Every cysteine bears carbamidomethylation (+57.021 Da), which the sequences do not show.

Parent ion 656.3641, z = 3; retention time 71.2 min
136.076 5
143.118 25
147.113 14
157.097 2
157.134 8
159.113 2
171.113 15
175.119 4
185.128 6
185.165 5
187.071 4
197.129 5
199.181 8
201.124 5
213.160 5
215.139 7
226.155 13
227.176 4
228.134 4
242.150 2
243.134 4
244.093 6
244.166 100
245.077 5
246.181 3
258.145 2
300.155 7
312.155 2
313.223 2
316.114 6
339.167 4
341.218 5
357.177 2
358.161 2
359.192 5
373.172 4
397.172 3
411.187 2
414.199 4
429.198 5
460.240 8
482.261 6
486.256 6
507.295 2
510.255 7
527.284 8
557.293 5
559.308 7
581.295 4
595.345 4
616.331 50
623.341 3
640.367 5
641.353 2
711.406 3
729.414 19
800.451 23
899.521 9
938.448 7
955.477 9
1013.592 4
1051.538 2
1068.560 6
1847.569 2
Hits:
* GLENLLADELVALGVTDPK	99%
Elemental formula: C87H147N21O30
Monoisotopic mass: 1966.0623 Da
Precursor error: +4.2 ppm
Share of listed intensity explained: 88%
Bond coverage: 16 of 18
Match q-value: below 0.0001
Protein: Ribosomal RNA large subunit methyltransferase K/L (rlmL, B6ELD3)
Location: 11-29
Species: Aliivibrio salmonicida
Neutral mass: 1966.070 Da
Order not fixed by the main ion series: G1-L2, D8-E9
Annotation:
| m/z | ion |
|---|---|
| 143.118 | a2 |
| 147.113 | y1 |
| 157.097 | int(GV) |
| 157.134 | int(LA-CO) |
| 171.113 | b2 |
| 185.128 | int(LA) |
| 185.165 | int(LV-CO) |
| 187.071 | int(AD) |
| 199.181 | int(LL-CO) |
| 201.124 | int(VT) |
| 213.160 | int(LV) |
| 215.139 | int(LE-CO) |
| 226.155 | y2-H2O |
| 227.176 | int(LL) |
| 228.134 | int(NL) |
| 242.150 | int(ALG) |
| 243.134 | int(LE) |
| 244.093 | int(EN) |
| 244.166 | y2 |
| 245.077 | int(DE) |
| 258.145 | int(GVT) |
| 300.155 | b3 |
| 316.114 | int(ADE) |
| 339.167 | int(LEN-H2O) |
| 341.218 | int(NLL) |
| 357.177 | int(LEN) |
| 358.161 | int(DEL) |
| 359.192 | y3 |
| 373.172 | int(GVTD) |
| 397.172 | b4-NH3 |
| 414.199 | b4 |
| 429.198 | int(LADE) |
| 460.240 | y4 |
| 510.255 | b5-NH3 |
| 527.284 | b5 |
| 559.308 | y5 |
| 616.331 | y6 |
| 623.341 | b6-NH3 |
| 640.367 | b6 |
| 711.406 | b7 |
| 729.414 | y7 |
| 800.451 | y8 |
| 899.521 | y9 |
| 938.448 | b9-NH3 |
| 955.477 | b9 |
| 1051.538 | b10-NH3 |
| 1068.560 | b10 |

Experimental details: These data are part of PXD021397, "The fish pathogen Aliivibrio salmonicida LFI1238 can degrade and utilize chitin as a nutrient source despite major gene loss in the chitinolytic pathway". Species of origin: Aliivibrio salmonicida LFI1238. Sample conditions: strain: LFI1238; medium: minimal medium with 1% beta-chitin as sole carbon source; time: mid-exponential phase. enzyme=trypsin. Spectra from Q Exactive, fragmentation method HCD.